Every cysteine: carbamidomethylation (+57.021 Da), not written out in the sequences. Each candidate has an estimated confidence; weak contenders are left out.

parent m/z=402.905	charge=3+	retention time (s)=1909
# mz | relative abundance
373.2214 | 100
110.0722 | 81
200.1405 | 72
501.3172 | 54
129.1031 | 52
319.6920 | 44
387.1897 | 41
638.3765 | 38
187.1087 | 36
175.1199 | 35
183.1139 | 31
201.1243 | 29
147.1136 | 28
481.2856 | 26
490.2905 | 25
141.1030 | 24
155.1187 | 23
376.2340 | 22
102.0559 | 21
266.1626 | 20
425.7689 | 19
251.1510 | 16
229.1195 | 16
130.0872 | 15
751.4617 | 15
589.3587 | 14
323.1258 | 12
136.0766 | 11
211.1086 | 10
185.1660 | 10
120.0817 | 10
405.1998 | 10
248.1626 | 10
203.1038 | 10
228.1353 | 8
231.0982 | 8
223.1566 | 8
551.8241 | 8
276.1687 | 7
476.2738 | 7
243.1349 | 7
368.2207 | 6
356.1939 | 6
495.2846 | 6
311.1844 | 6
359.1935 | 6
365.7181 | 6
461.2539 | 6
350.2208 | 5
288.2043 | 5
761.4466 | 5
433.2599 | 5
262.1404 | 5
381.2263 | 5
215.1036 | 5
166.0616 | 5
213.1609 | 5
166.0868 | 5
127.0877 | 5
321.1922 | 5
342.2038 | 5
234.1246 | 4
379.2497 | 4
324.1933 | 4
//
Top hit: NIEVLHKPTR - 99%
Modifications: none
Formula: C53H91N17O15
Intensity explained: 62%
Bonds covered: 8 of 9
Measured neutral mass: 1205.693 Da
Assignments:
y1: 175.12
y2: 276.17
y3: 373.22
y4: 501.32
y5: 638.38
y5²⁺: 319.69
y6: 751.46
y6²⁺: 376.23
y7²⁺: 425.77
y8²⁺: 490.29
b2: 228.14
y3-NH3: 356.19
y8-H2O²⁺: 481.29
b2-NH3: 211.11
a2: 200.14
internal VL-CO: 185.17
internal EV-CO: 201.12
internal VL: 213.16
internal LH-CO: 223.16
internal EV: 229.12
internal IE: 243.13
internal LH: 251.15
internal HK: 266.16
internal IEV-H2O: 324.19
internal IEV: 342.20
internal VLH: 350.22
internal LHK: 379.25
imm. E: 102.06
imm. H: 110.07

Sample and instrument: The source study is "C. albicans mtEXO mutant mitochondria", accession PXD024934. The sample material stems from Candida albicans. Experimental condition: material: isolated mitochondria; extract: FASP trypsin digest. The digestion used trypsin. Fragmentation by HCD; spectra measured on LTQ Orbitrap Elite.